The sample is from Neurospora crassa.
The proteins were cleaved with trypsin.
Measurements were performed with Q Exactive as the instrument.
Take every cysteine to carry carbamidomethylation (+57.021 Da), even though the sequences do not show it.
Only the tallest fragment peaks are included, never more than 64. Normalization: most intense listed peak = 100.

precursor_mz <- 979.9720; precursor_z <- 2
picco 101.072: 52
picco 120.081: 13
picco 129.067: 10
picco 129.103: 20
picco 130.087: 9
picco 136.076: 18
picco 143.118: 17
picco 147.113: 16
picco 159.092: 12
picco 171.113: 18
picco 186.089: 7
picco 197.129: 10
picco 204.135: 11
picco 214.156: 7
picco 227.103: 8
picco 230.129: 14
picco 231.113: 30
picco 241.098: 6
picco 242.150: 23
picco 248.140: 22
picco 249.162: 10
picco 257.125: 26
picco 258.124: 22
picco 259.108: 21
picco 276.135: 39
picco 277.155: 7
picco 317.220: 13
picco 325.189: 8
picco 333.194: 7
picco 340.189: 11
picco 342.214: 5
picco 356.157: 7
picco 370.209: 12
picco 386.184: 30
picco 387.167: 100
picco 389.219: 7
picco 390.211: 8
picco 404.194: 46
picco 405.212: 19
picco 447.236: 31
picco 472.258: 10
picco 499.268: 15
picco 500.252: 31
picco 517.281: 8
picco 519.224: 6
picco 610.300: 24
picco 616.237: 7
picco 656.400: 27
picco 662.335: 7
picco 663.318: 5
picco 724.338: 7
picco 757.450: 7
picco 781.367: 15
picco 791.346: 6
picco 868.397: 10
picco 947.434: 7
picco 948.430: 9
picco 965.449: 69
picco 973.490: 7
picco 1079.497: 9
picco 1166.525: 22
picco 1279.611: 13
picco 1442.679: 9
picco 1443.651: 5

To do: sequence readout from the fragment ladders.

The uncharged mass of the precursor at m/z 979.9720 (2+) is 1957.929 Da.

Stepping through the y ions from the C-terminus, beginning from water plus a proton (19.018):
y1 147.113: +128.095 = K
y2 333.194: +186.081 = W
y3 390.211: +57.017 = G
y4 447.236: +57.025 = G
y5 610.300: +163.064 = Y
y6 724.338: +114.038 = N
y7 781.367: +57.029 = G
y8 868.397: +87.030 = S
y9 965.449: +97.052 = P
y10 1079.497: +114.048 = N
y11 1166.525: +87.028 = S
y12 1279.611: +113.086 = L/I
y13 1442.679: +163.068 = Y
Remaining mass between the last y ion and MH+: 516.26 = an unread stretch

b series from the N-terminal end, starting value H+ (1.007):
b2 276.135: +275.128 = a gap (could be F + Q, or K + M(+15.99), in either order)
b3 404.194: +128.059 = Q
b4 517.281: +113.087 = L/I

That gives <275.128>QLYLSNPSGNYGGWK; these steps do not settle the rest. L = Leu or Ile.

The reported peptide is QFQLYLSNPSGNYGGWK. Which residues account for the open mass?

275.128 = QF (calculated 275.127)
Peptide mass: 1957.932 Da (calculated).

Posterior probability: 99%
Annotation: 387.167 -> b3-NH3+ | 965.449 -> y9+ | 101.072 -> a1+ | 404.194 -> b3+ | 276.135 -> b2+ | 500.252 -> b4-NH3+ | 447.236 -> y4+ | 386.184 -> b3-H2O+ | 610.300 -> y5+ | 242.150 -> internal-QL | 258.124 -> b2-H2O+ | 248.140 -> a2+ | 1166.525 -> y11+ | 259.108 -> b2-NH3+ | 129.103 -> y1-H2O+ | 405.212 -> internal-QLY | 136.076 -> imm. Y | 147.113 -> y1+ | 499.268 -> b4-H2O+ | 781.367 -> y7+ | 120.081 -> imm. F | 1279.611 -> y12+ | 159.092 -> imm. W | 249.162 -> internal-LY-CO | 868.397 -> y8+ | 948.430 -> y9-NH3+ | 130.087 -> y1-NH3+ | 1079.497 -> y10+ | 1442.679 -> y13+ | 390.211 -> y3+ | 517.281 -> b4+ | 277.155 -> internal-LY | 214.156 -> internal-QL-CO | 724.338 -> y6+ | 356.157 -> internal-NPSG | 389.219 -> internal-FQL | 662.335 -> b5-H2O+ | 947.434 -> y9-H2O+ | 333.194 -> y2+ | 519.224 -> internal-PSGNY | 663.318 -> b5-NH3+